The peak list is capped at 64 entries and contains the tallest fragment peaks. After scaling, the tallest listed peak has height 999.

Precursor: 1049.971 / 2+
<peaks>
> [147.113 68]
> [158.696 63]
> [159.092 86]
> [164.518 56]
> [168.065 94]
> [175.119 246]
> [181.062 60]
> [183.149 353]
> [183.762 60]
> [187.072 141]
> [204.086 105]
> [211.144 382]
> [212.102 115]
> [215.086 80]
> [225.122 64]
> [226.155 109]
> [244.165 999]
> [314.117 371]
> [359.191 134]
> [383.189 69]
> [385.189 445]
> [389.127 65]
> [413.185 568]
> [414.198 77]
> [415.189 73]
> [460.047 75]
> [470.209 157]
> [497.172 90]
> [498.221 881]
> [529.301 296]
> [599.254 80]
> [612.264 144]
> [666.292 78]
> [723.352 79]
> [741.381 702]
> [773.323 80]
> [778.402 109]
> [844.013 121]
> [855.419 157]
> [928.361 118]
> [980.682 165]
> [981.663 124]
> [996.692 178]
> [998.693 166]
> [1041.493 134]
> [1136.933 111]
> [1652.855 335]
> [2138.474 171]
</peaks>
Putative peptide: C[Pyro-carbamidomethyl]VAVGESDGSIWNPDGIDPK 0.70 or anything else 0.30
Neutral mass: 2097.927 Da
What each peak is: 147.113 y1 +K, 244.165 y2 +P, 359.191 y3 +D, 529.301 y5 +GI, 741.381 y7 +PD, 855.419 y8 +N, 1041.493 y9 +W, 314.117 b3 +C[Pyro-carbamidomethyl]VA, 413.185 b4 +V, 470.209 b5 +G, 599.254 b6 +E, 226.155 y2-H2O, 215.086 a2, 385.189 a4, 187.072 GE internal, 212.102 NP internal, 389.127 GESD internal, 498.221 PDGID internal, 159.092 Imm-W

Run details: Sample: Ovis aries. Primary lymphatic muscle cells (passages 5-7) lysed in 8 M urea/2% SDS/ammonium bicarbonate, sonicated, reduced, alkylated, trypsin digested; label-free LC-MS/MS on Q Exactive Plus (spectral counting and MS1 area). The sample: material: primary lymphatic muscle cells (cultured); medium: DMEM high glucose with 10% fetal bovine serum; pooling: cells pooled from three sheep by leg of origin. Protease: trypsin.